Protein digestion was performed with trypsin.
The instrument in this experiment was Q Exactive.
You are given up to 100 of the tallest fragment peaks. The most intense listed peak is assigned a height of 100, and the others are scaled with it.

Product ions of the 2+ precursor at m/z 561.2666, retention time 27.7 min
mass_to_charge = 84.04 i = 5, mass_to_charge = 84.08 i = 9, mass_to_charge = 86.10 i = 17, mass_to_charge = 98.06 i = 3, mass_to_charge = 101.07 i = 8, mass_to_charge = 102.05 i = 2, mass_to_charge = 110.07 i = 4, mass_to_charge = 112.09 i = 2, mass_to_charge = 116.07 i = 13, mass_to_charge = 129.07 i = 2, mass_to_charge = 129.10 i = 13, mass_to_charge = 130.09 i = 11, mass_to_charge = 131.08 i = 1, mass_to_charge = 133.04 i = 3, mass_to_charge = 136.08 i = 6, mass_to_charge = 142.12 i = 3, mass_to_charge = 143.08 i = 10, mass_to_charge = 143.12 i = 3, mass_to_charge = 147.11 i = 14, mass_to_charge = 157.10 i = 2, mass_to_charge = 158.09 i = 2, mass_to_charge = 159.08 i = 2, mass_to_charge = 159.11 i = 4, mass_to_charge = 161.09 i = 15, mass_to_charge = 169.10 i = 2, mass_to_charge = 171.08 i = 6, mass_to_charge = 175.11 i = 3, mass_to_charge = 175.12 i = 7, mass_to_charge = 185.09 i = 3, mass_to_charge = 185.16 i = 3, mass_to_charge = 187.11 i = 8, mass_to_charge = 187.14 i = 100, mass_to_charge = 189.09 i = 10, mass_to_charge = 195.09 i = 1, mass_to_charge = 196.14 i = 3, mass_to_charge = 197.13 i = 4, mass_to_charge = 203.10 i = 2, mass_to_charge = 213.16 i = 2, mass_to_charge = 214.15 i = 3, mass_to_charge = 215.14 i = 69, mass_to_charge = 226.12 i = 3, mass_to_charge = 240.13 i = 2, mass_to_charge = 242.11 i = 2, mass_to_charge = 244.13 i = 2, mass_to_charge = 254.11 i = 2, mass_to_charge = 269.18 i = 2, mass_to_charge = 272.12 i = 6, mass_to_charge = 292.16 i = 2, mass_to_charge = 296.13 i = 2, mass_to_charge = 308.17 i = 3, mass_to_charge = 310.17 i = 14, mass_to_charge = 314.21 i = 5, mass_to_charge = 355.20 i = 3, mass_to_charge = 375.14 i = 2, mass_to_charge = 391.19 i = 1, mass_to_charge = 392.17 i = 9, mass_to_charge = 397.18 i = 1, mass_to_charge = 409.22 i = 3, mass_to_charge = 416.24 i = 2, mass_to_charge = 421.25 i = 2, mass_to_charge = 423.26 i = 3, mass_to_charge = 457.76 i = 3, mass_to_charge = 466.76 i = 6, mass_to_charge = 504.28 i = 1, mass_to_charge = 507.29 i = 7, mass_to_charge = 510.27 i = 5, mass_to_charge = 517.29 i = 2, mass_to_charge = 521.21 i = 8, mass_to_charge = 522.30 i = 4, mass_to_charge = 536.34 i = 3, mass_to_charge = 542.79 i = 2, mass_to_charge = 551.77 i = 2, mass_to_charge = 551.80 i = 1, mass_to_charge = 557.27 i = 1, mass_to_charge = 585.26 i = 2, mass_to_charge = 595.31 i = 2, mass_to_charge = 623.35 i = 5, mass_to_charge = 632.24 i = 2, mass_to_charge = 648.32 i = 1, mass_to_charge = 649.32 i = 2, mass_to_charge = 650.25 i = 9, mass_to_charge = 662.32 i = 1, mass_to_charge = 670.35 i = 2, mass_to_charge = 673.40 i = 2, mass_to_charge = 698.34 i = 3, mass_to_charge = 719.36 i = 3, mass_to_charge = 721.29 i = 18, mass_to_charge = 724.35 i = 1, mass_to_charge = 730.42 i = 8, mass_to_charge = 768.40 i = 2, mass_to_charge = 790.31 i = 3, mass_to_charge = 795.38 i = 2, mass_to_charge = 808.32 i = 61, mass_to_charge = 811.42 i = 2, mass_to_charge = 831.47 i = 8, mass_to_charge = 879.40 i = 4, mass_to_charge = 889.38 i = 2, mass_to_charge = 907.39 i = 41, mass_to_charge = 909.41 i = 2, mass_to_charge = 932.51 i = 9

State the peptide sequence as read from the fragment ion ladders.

The precursor appears at m/z 561.2666 with charge 2+; its neutral mass is 1120.519 Da.

y ladder, starting at 19.018 for water plus a proton, read from the C-terminus:
y1 175.12: +156.10 = R
y3 392.17: +217.05 = a mass that would fit C(+57.02) + G
y4 521.21: +129.04 = E
y5 650.25: +129.04 = E
y6 721.29: +71.04 = A
y7 808.32: +87.03 = S
y8 907.39: +99.07 = V
End of the y ladder to MH+: 214.14 = a mass that would fit L/I + T

With a proton (1.007) as the starting point, the b ladder from the N-terminus reads:
b2 215.14: +214.13 = a mass that would fit L/I + T
b3 314.21: +99.07 = V

The steps fix (214.13 Da)VSAEE(217.05 Da)R, where a mass stands for residues that they leave open.

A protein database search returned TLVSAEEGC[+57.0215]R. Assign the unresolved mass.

- TL: calculated 214.132, observed 214.13
- GC[+57.0215]: calculated 217.052, observed 217.05
Total: 1120.518 Da calculated, 1120.519 Da from the precursor.

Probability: 99%
Marked peaks: a2 = 187.14; b2 = 215.14; y7 = 808.32; y8 = 907.39; y6 = 721.29; Imm-L/I = 86.10; y5 = 650.25; y3 = 392.17; y4 = 521.21; int(VS) = 187.11; y1 = 175.12; Imm-E-H2O = 84.04; b3 = 314.21; int(VS-CO) = 159.11; b2-H2O = 197.13; int(LV-CO) = 185.16; Imm-C(cam) = 133.04; y7-H2O = 790.31; Imm-E = 102.05; int(VS-H2O) = 169.10; y3-NH3 = 375.14; y8-H2O = 889.38; y1-NH3 = 158.09; int(SA) = 159.08; Imm-R-NH3 = 112.09; int(LV) = 213.16; y5-H2O = 632.24; int(SA-CO) = 131.08
Probable co-eluting peptide: STTTGHLIYK, 2+, precursor 560.80. Ions: y1 = 147.11; b2 = 189.09; y2 = 310.17; y3 = 423.26; y4 = 536.34; b6 = 585.26; y5 = 673.40; b7 = 698.34; y6 = 730.42; b8 = 811.42; y7 = 831.47; y8 = 932.51